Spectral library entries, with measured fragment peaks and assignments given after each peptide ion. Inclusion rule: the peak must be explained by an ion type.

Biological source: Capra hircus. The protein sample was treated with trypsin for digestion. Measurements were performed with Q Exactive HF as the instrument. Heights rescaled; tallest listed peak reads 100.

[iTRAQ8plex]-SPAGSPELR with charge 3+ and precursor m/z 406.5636
392.240; 100% = b1
288.203; 56% = y2
658.352; 46% = y6
514.299; 41% = y4
175.119; 39% = y1
729.386; 33% = y7
141.104; 25% = int PA-CO
227.102; 19% = int PE
417.249; 19% = y3
257.653; 18% = y4++
497.272; 18% = y4-NH3
711.378; 16% = y7-H2O
640.343; 15% = y6-H2O
158.093; 13% = y1-NH3
271.177; 12% = y2-NH3
199.108; 11% = int PE-CO
226.119; 11% = int PAG
364.247; 10% = a1
169.098; 9% = int PA
601.327; 8% = y5
617.346; 7% = b4
112.087; 6% = imm(R-NH3)
641.324; 5% = y6-NH3
399.238; 5% = y3-H2O
826.439; 5% = y8
340.188; 5% = int PEL
129.066; 5% = int AG
145.060; 4% = int GS
314.137; 4% = int SPE
Chance of being right: 0.99

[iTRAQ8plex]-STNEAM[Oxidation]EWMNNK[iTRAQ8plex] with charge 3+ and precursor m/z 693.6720
159.091; 100% = imm(W)
807.411; 46% = b5
736.375; 43% = b4
451.316; 31% = y1
679.396; 24% = y3
102.055; 23% = imm(E)
607.337; 22% = b3
1083.491; 15% = b7
392.240; 15% = b1
565.361; 13% = y2
954.441; 13% = b6
104.053; 12% = imm(M)
1019.484; 12% = b7-CH4SO
810.442; 10% = y4
890.452; 9% = b6-CH4SO
493.290; 8% = b2
708.375; 8% = a4
779.419; 8% = a5
662.373; 7% = y3-NH3
589.315; 6% = b3-H2O
475.277; 5% = b2-H2O
789.403; 4% = b5-H2O
Chance of being right: 0.99

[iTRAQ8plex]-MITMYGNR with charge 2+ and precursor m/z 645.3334
436.249; 100% = b1
175.119; 94% = y1
136.076; 68% = imm(Y)
741.329; 66% = y6
854.413; 65% = y7
346.182; 51% = y3
509.247; 34% = y4
104.053; 34% = imm(M)
305.210; 31% = whole tag
492.220; 31% = y4-NH3
640.291; 30% = y5
312.131; 30% = y5-NH3++
112.087; 29% = imm(R-NH3)
328.169; 26% = y3-H2O
632.370; 25% = b3-H2O
272.136; 25% = y2-NH3
329.155; 24% = y3-NH3
549.333; 24% = b2
158.093; 23% = y1-NH3
781.417; 22% = b4
650.379; 19% = b3
408.254; 17% = a1
Chance of being right: 0.99

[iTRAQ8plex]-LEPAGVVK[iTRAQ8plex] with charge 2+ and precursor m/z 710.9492
418.293; 100% = b1
547.336; 93% = b2
451.315; 63% = y1
874.564; 50% = y6
305.209; 31% = whole tag
550.384; 31% = y2
772.446; 27% = b5
519.341; 26% = a2
871.516; 22% = b6
390.299; 22% = a1
325.187; 22% = int PAGV
141.103; 18% = int PA-CO
706.472; 16% = y4
226.119; 12% = int PAG
843.519; 12% = a6
424.256; 10% = int PAGVV
970.585; 10% = b7
715.424; 8% = b4
1003.608; 8% = y7
777.508; 7% = y5
649.450; 6% = y3
169.097; 6% = int PA
985.596; 6% = y7-H2O
129.103; 5% = int GV-CO
157.097; 5% = int GV
644.392; 5% = b3
687.433; 4% = a4
Chance of being right: 0.99

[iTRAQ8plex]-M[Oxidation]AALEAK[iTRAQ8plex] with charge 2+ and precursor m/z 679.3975
647.400; 100% = parent-CH4SO++
530.320; 90% = b3-CH4SO
452.244; 80% = b1
451.314; 71% = y1
772.450; 66% = b5-CH4SO
522.352; 64% = y2
459.285; 60% = b2-CH4SO
643.404; 55% = b4-CH4SO
594.316; 51% = b3
305.209; 39% = whole tag
523.281; 37% = b2
835.513; 32% = y5
906.556; 30% = y6
651.394; 30% = y3
836.449; 28% = b5
764.482; 24% = y4
707.397; 18% = b4
495.284; 17% = a2
633.389; 15% = y3-H2O
907.482; 12% = b6
566.324; 11% = a3
Chance of being right: 0.99